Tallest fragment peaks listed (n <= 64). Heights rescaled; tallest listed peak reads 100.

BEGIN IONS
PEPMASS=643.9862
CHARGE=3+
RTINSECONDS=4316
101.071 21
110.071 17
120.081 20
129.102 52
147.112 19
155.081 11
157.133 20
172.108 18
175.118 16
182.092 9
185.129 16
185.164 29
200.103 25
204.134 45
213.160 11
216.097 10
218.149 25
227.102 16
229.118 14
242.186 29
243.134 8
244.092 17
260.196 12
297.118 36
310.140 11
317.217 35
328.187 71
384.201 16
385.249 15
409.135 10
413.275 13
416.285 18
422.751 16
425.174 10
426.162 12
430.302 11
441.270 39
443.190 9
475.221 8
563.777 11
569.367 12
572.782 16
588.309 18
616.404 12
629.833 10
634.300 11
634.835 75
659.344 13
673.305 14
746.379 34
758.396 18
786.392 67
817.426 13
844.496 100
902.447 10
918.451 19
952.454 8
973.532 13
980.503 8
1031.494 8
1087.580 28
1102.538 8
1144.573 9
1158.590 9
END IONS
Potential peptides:
#1 MRNDVGLPETASALDNAR, probability 99%
Modified residues: none | Precursor mass error: -0.3 ppm | Explained intensity: 19% | Backbone bonds with an ion: 9 of 17 | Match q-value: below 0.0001 | Measured neutral mass: 1928.937 Da | Order not shown by the fragments: M1-G6, P8-E9, D15-A17
Fragment matches: 175.118: y1, 475.221: y4, 563.777: y11-H2O++, 572.782: y11++, 588.309: y5, 659.344: y6, 673.305: b6, 746.379: y7, 758.396: a7, 786.392: b7, 817.426: y8, 918.451: y9, 1144.573: y11
Looks chimeric with: QANEPMSVLVAK, charge 2, m/z 643.84; its peaks: 147.112: y1, 200.103: b2, 218.149: y2, 317.217: y3, 430.302: y4, 443.190: b4, 616.404: y6, 844.496: y8, 973.532: y9, 1087.580: y10

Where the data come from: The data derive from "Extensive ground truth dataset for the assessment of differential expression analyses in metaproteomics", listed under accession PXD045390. The digestion used trypsin. MS instrument: Orbitrap Exploris 480 | fragmentation: HCD.